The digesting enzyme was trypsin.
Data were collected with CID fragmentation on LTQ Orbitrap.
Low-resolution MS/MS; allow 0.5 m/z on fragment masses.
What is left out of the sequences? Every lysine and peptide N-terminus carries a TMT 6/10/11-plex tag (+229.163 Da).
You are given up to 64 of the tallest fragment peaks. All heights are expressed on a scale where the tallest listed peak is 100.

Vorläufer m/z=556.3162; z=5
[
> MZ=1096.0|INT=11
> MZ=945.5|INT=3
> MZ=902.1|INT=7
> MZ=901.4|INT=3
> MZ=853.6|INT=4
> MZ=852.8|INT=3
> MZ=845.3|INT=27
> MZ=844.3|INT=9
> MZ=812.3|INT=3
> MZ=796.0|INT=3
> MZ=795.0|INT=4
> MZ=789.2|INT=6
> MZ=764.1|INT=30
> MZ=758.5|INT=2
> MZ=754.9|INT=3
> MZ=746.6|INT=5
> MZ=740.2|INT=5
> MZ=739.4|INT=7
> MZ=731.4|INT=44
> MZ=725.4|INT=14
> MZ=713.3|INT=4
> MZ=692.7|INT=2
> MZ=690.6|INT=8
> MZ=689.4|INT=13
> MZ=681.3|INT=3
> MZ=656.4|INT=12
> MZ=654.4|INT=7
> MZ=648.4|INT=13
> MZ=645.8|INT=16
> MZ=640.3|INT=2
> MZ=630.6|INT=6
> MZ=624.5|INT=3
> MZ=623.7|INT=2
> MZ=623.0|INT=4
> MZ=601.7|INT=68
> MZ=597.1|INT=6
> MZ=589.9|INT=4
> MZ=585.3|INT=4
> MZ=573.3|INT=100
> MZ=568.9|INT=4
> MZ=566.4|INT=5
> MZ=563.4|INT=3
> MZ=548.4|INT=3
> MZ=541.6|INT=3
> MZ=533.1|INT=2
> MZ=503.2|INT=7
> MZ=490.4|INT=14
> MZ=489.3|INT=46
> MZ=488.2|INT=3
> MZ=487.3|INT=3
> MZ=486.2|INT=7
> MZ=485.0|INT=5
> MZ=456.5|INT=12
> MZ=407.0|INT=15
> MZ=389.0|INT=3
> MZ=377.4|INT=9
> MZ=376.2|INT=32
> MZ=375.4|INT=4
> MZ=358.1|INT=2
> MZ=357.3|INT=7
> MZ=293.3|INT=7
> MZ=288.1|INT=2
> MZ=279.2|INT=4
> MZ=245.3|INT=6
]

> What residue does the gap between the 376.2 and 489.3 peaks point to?
The two peaks differ by 113.1; this matches leucine or isoleucine (L/I), residue mass 113.1.

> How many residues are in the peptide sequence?
21 residues long.

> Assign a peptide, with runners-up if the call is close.
QQVQVVGLQEHLVNSADDVIK (confidence 0.99)

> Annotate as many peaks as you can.
376.2 -> y1 | 489.3 -> y2 | 656.4 -> y16³⁺ | 689.4 -> y17³⁺ | 486.2 -> b2 | 585.3 -> b3 | 713.3 -> b4 | 812.3 -> b5 | 407.0 -> b5²⁺ | 456.5 -> b6²⁺ | 795.0 -> b12²⁺ | 844.3 -> b13²⁺ | 1096.0 -> b18²⁺ | 377.4 -> y1 13C | 487.3 -> b2 13C | 490.4 -> y2 13C

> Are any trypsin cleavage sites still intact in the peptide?
Missed cleavages: none.

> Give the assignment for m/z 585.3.
Ion b3 is the peak at m/z 585.3: the first 3 residues (QQV), charge 1+.